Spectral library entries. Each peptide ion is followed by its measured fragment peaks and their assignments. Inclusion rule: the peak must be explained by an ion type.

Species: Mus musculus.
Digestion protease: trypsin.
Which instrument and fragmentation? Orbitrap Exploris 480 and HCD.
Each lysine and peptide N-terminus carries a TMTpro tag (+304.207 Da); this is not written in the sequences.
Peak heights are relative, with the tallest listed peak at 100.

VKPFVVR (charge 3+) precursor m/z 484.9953
120.082 11 immonium F
158.094 13 y1-NH3+
175.120 100 y1+
257.163 10 y2-NH3+
274.190 10 y2+
305.217 26 intact tag
373.259 10 y3+
376.291 11 a1+
404.286 21 b1+
418.799 54 b2++
540.860 24 b4++
590.396 10 b5++
617.382 33 y5+
Certainty: 0.99